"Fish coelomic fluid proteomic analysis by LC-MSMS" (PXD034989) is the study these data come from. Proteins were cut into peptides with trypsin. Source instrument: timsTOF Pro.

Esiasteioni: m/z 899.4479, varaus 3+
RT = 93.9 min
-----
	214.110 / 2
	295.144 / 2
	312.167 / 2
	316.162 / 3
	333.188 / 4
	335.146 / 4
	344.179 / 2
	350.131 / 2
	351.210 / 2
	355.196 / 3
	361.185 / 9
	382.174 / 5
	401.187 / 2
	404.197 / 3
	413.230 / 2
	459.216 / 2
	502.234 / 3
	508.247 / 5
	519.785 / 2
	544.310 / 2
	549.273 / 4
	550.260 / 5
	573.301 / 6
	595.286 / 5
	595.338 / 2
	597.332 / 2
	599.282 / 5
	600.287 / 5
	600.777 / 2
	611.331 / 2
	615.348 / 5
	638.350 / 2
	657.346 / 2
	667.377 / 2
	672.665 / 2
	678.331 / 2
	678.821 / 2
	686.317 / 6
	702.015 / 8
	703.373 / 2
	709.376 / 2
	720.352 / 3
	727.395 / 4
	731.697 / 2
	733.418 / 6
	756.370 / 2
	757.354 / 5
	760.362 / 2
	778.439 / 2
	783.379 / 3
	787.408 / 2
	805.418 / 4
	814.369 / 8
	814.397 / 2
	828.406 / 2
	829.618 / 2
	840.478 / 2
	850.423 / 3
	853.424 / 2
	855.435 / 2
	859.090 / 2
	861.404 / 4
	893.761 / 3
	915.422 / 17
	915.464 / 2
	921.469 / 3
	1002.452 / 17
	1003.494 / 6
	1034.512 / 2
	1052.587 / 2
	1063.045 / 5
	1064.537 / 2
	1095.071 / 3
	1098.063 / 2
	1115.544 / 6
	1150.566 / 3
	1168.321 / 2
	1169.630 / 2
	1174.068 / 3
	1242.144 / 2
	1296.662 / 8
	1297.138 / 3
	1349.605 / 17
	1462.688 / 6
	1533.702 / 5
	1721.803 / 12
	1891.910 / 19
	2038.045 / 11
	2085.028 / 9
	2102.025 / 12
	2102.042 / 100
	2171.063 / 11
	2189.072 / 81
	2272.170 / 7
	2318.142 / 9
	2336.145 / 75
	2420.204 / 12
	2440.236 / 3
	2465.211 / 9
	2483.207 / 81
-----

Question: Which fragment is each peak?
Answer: [(599.28, "y5"), (686.32, "y6"), (757.35, "y7"), (814.37, "y8"), (915.42, "y9"), (1002.45, "y10"), (1115.54, "y11"), (1349.61, "y13"), (1462.69, "y14"), (1721.80, "y17"), (861.40, "y17++"), (1891.91, "y19"), (2102.04, "y21"), (2189.07, "y22"), (2336.15, "y23"), (2483.21, "y24"), (828.41, "y24+++"), (361.19, "b3"), (508.25, "b4"), (595.29, "b5"), (805.42, "b7"), (335.15, "y6-NH3++"), (2038.05, "y21-CH4SO"), (2085.03, "y21-NH3"), (2171.06, "y22-H2O"), (2318.14, "y23-H2O"), (2465.21, "y24-H2O"), (787.41, "b7-H2O"), (333.19, "a3"), (893.76, "parent-NH3+++"), (295.14, "int. FF"), (355.20, "int. SPLG"), (382.17, "int. FFS")]

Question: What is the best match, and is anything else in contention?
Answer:
#1 NVFFSPLGISTALSM[Oxidation]LSTGASGETHR: 0.99